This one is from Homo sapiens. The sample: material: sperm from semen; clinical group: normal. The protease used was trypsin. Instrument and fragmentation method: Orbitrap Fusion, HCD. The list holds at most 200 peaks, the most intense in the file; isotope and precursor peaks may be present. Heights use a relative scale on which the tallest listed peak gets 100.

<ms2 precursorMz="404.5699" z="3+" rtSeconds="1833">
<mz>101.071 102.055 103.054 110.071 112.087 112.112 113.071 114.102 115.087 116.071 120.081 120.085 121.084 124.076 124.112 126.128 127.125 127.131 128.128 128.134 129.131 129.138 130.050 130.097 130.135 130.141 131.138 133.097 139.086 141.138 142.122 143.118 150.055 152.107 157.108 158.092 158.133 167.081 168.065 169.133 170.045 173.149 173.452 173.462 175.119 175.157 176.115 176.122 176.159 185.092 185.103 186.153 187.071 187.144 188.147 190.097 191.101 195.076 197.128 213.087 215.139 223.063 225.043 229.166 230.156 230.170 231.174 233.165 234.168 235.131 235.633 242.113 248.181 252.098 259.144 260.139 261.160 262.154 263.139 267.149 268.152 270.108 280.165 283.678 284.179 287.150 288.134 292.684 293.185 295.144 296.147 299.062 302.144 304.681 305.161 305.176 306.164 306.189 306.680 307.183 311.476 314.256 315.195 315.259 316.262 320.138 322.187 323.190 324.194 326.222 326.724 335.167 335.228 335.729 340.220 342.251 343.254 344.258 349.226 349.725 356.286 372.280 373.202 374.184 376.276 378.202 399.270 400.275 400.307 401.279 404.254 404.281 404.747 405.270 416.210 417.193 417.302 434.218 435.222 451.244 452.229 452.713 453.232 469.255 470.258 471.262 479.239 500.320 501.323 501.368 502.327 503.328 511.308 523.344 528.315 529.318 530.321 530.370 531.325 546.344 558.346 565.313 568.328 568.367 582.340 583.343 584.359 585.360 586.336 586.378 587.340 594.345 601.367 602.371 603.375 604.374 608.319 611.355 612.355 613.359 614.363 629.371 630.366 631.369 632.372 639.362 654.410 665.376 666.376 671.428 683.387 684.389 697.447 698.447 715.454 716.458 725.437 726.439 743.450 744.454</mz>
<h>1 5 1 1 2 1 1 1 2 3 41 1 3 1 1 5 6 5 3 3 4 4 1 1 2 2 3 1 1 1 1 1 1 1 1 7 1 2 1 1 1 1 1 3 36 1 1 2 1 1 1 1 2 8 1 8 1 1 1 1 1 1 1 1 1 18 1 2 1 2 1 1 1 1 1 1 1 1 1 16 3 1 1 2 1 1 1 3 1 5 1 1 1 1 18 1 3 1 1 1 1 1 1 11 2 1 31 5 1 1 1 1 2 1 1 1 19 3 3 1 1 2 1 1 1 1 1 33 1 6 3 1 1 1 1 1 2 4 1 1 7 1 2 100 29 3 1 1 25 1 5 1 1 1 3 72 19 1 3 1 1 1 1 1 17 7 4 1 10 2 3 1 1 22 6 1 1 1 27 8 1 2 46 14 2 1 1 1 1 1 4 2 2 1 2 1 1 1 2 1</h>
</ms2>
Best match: [TMT6plex]-IGETIFFR
Confidence: 0.99
Next best: none
Mods: a TMT 6/10/11-plex tag on the N-terminus | Calculated mass: 1210.6913 Da | Intensity explained: 85% | From protein: NADH-cytochrome b5 reductase 2 (CYB5R2, Q6BCY4) | Protein positions: 111-118 | Observed mass: 1210.688 Da | Order taken from the database: none
Identified fragments: {"175.12": "y1 +R", "322.19": "y2 +F", "469.26": "y3 +F", "235.13": "y3(2+)", "582.34": "y4 +I", "683.39": "y5 +T", "343.25": "b1 +[TMT6plex]-I", "400.28": "b2 +G", "529.32": "b3 +E", "630.37": "b4 +T", "743.45": "b5 +I", "157.11": "y1-H2O", "158.09": "y1-NH3", "305.16": "y2-NH3", "451.24": "y3-H2O", "452.23": "y3-NH3", "565.31": "y4-NH3", "665.38": "y5-H2O", "511.31": "b3-H2O", "612.36": "b4-H2O", "725.44": "b5-H2O", "315.26": "a1", "372.28": "a2", "501.32": "a3", "602.37": "a4", "715.45": "a5", "187.07": "internal GE", "187.14": "internal TI-CO", "197.13": "internal TI-H2O", "215.14": "internal TI", "233.17": "internal IF-CO", "261.16": "internal IF", "267.15": "internal FF-CO", "295.14": "internal FF", "102.06": "immonium E", "112.09": "immonium R-NH3", "120.08": "immonium F", "230.17": "cleaved tag", "126.13": "tag reporter", "127.13": "tag reporter", "127.13": "tag reporter", "128.13": "tag reporter", "128.13": "tag reporter", "129.13": "tag reporter", "129.14": "tag reporter", "130.14": "tag reporter", "130.14": "tag reporter", "131.14": "tag reporter", "121.08": "immonium F 13C", "176.12": "y1 13C", "188.15": "internal TI-CO 13C", "231.17": "cleaved tag 13C", "234.17": "internal IF-CO 13C", "235.63": "y3(2+) 13C", "268.15": "internal FF-CO 13C", "296.15": "internal FF 13C", "306.16": "y2-NH3 13C", "316.26": "a1 13C", "323.19": "y2 13C", "324.19": "y2 13C2", "344.26": "b1 13C", "401.28": "b2 13C", "453.23": "y3-NH3 13C", "470.26": "y3 13C", "471.26": "y3 13C2", "502.33": "a3 13C", "503.33": "a3 13C2", "530.32": "b3 13C", "531.33": "b3 13C2", "583.34": "y4 13C", "603.38": "a4 13C", "604.37": "a4 13C2", "613.36": "b4-H2O 13C", "614.36": "b4-H2O 13C2", "631.37": "b4 13C", "632.37": "b4 13C2", "684.39": "y5 13C", "716.46": "a5 13C", "726.44": "b5-H2O 13C", "744.45": "b5 13C"}